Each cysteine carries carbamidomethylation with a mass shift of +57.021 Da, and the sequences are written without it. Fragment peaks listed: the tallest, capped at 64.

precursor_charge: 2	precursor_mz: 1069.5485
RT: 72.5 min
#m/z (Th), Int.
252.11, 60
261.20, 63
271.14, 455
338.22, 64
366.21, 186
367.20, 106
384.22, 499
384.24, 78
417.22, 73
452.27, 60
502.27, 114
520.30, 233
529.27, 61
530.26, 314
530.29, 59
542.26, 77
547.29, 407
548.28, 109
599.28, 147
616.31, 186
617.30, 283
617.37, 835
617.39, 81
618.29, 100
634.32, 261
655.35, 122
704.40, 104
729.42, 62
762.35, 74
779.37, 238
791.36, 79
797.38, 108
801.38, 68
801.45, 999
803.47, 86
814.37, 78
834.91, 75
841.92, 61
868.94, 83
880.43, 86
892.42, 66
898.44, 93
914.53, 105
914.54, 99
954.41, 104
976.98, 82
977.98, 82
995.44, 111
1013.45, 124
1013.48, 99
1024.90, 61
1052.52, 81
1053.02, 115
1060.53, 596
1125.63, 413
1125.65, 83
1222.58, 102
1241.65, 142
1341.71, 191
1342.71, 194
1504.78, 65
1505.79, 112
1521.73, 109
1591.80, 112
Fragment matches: nothing assigned
Hits: unidentified
Precursor neutral mass: 2137.082 Da

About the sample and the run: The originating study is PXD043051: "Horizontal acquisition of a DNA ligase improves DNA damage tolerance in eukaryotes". Origin (species): Adineta vaga. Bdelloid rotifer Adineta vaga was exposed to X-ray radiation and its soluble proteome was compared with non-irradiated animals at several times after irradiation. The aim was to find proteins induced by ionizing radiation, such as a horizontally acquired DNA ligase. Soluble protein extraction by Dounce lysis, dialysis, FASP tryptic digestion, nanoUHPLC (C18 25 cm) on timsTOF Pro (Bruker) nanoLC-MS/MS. Conditions of this sample: material: whole animal soluble protein extract. Enzymatic digestion was performed using trypsin. Instrument of acquisition: timsTOF Pro.